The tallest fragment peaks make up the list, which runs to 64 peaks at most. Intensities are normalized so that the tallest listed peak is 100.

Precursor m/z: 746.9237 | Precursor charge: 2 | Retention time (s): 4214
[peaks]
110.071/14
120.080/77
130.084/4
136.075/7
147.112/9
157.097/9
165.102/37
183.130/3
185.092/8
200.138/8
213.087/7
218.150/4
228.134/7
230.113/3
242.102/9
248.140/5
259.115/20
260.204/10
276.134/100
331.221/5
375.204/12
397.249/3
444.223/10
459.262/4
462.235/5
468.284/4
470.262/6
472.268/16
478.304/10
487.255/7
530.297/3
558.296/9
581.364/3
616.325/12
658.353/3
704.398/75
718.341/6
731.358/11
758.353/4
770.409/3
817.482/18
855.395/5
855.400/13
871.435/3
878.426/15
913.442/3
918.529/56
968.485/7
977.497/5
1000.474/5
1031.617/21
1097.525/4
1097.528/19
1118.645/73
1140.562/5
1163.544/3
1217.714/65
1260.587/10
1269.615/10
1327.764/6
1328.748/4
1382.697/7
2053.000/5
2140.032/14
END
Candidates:
  FQVSITLPEFLAK (confident, 99%)
Calculated mass: 1491.8337 Da | Intensity explained: 63% | Neutral mass: 1491.833 Da
Fragment assignments: 120.080 is imm(F); 130.084 is y1-NH3; 147.112 is y1; 200.138 is y2-H2O; 218.150 is y2; 228.134 is int(QV); 248.140 is a2; 276.134 is b2; 375.204 is b3; 444.223 is b4-H2O; 462.235 is b4; 478.304 is y4; 487.255 is int(LPEF); 558.296 is b5-NH3; 658.353 is b6-H2O; 704.398 is y6; 817.482 is y7; 918.529 is y8; 1031.617 is y9; 1118.645 is y10; 1217.714 is y11; 1327.764 is y12-H2O

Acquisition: The protease here was trypsin.